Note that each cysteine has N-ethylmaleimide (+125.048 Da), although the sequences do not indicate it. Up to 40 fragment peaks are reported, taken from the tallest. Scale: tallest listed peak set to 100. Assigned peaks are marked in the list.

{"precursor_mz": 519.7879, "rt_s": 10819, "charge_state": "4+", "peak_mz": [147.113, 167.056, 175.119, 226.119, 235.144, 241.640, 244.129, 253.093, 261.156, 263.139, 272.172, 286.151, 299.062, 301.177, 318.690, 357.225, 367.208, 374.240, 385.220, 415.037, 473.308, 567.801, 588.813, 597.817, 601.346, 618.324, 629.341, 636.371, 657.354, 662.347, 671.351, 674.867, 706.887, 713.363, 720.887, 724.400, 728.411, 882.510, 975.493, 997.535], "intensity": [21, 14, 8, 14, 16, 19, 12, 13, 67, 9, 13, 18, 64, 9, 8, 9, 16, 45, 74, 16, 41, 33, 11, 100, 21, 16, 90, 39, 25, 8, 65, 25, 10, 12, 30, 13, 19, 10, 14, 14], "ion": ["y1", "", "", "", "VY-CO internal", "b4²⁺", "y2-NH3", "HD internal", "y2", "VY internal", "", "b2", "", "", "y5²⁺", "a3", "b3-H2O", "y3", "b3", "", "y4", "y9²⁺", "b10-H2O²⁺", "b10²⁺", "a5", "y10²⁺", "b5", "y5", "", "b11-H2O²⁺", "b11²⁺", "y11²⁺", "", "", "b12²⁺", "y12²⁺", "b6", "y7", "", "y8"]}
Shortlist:
1. ERVPFVLTHDFVYVINK, 0.99
Modifications: none; Bond coverage: 15 of 16; Protein: phosphatidylinositol 3-kinase (Pi3K92E, H1ZY88); Precursor neutral mass: 2075.122 Da

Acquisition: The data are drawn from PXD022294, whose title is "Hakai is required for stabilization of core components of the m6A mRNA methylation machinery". The origin of the sample is Drosophila melanogaster. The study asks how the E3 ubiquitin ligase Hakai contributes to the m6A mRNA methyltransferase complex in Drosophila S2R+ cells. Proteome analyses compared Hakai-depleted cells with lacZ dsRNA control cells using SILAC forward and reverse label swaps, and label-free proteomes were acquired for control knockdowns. Recorded for this sample: strain: S2R+; material: cells; genotype: control knockdown (lacZ dsRNA). Proteins were cut into peptides with trypsin. Setup: Q Exactive Plus, HCD.